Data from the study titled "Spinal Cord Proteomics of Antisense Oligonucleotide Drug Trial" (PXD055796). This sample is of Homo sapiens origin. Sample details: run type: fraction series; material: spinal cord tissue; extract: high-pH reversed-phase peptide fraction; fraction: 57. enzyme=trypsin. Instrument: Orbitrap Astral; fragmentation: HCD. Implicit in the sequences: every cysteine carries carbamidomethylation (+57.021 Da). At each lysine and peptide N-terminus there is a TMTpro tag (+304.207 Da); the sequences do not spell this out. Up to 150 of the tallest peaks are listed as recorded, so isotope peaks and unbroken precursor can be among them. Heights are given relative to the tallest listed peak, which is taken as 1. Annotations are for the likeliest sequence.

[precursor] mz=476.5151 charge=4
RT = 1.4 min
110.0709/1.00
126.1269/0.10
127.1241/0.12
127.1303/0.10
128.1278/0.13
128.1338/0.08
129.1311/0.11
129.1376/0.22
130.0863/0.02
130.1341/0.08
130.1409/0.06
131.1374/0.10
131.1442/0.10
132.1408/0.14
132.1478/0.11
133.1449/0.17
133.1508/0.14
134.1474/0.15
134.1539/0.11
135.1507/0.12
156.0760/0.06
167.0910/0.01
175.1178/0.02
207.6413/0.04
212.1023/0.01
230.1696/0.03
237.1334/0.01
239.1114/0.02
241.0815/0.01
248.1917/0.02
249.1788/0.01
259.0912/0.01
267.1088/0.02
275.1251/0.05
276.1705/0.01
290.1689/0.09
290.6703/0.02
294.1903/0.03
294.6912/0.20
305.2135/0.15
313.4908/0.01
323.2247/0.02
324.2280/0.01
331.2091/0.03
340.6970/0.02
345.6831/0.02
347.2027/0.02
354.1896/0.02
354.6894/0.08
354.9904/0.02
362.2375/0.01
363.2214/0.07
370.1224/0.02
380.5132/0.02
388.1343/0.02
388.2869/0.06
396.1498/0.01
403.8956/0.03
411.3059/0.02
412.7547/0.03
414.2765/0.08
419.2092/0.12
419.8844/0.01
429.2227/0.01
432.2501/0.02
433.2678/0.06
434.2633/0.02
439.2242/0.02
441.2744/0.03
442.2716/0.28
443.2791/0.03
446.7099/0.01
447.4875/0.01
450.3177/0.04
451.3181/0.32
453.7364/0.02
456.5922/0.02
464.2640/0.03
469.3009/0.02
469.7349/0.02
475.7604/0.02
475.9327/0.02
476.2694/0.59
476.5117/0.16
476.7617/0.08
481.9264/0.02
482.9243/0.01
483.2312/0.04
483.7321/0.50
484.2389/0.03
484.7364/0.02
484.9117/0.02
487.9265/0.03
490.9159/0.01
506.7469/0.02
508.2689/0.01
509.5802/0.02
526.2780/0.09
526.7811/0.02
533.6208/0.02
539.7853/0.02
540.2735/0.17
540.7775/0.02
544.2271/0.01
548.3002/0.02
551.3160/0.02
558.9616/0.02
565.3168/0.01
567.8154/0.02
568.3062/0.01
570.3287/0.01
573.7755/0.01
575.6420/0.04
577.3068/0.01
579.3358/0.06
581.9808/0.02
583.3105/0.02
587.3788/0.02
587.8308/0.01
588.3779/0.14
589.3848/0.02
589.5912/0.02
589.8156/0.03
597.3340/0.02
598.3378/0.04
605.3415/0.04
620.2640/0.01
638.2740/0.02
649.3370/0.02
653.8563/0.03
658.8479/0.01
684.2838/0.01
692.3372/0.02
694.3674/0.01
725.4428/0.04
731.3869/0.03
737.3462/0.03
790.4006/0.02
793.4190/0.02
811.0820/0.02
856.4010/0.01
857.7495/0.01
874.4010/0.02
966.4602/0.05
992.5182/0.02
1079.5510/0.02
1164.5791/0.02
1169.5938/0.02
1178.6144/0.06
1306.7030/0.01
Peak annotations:
451.3181: y1
588.3779: y2
294.6912: y2^2
725.4428: y3
363.2214: y3^2
412.7547: y4^2
469.3009: y5^2
598.3378: y7^2
731.3869: y9^2
487.9265: y9^3
442.2716: b1
579.3358: b2
290.1689: b2^2
354.6894: b3^2
419.2092: b4^2
966.4602: b5
483.7321: b5^2
1079.5510: b6
540.2735: b6^2
1178.6144: b7
589.8156: b7^2
439.2242: b8^3
484.9117: b9^3
1306.7030: y8-H2O
653.8563: y8-H2O^2
345.6831: b3-H2O^2
649.3370: b8-H2O^2
414.2765: a1
476.5117: parent^4
237.1334: internal VH
239.1114: internal HE-CO
241.0815: internal EE-H2O
259.0912: internal EE
267.1088: internal HE
275.1251: internal HH
370.1224: internal EEE-H2O
388.1343: internal EEE
396.1498: internal HEE
110.0709: immonium H
305.2135: tag ion
126.1269: reporter
127.1241: reporter
127.1303: reporter
128.1278: reporter
128.1338: reporter
129.1311: reporter
129.1376: reporter
130.1341: reporter
130.1409: reporter
131.1374: reporter
131.1442: reporter
132.1408: reporter
132.1478: reporter
133.1449: reporter
133.1508: reporter
134.1474: reporter
134.1539: reporter
135.1507: reporter
290.6703: b2^2 13C
443.2791: b1 13C
476.7617: parent^4 13C
540.7775: b6^2 13C
589.3848: y2 13C
Sequence: HHEEEIVHHK
Est. probability: 0.99
PTMs: only the fixed ones
Calculated monoisotopic mass: 1902.0357 Da
Precursor error: -2.3 ppm
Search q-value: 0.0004
From protein: ATPase inhibitor, mitochondrial (ATP5IF1, Q9UII2)
Residues: 73-82
Species: Homo sapiens
Measured neutral mass: 1902.031 Da
Residues the ladder does not order: none